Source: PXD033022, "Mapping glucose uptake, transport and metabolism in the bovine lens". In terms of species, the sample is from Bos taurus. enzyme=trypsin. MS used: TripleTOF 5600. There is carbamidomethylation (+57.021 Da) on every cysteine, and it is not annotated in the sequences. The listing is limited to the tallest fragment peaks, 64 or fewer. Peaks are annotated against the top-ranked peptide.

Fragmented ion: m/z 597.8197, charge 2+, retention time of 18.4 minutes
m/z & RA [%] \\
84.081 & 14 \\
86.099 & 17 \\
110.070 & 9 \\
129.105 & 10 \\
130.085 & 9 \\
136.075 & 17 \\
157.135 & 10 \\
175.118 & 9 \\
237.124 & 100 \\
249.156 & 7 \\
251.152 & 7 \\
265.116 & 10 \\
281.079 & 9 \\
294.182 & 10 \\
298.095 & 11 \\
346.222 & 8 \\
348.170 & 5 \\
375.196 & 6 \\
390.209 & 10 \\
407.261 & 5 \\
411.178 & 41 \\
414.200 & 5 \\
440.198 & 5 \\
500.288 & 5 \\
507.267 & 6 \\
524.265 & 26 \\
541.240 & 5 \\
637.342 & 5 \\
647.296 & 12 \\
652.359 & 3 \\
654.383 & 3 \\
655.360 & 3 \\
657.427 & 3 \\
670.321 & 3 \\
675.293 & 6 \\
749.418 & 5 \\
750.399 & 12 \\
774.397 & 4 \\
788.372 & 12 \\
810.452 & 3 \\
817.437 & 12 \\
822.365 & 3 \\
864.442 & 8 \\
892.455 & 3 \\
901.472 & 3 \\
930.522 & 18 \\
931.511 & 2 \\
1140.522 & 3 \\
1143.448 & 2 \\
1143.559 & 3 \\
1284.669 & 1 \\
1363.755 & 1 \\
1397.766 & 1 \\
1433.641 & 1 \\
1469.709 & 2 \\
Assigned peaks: 84.081 immonium K-NH3, 110.070 immonium H, 130.085 y1-NH3+, 136.075 immonium Y, 237.124 a2+, 251.152 internal HI, 265.116 b2+, 294.182 y2+, 298.095 internal CH, 407.261 y3+, 411.178 internal ICH, 524.265 internal ICHI, 647.296 a5+, 675.293 b5+, 788.372 b6+, 817.437 y6+, 901.472 b7+, 930.522 y7+
First choice: TYICHIIFK
Match confidence: almost certain
Competing matches: nothing close
Mods: only the fixed ones
Formula: C57H87N13O13S
Monoisotopic mass: 1193.6267 Da
Intensity explained: 62%
Protein match: Gap junction protein (GJA8, F1MHI7)
Organism: Bos taurus
Residues the ladder does not order: T1-Y2, C4-H5, F8-K9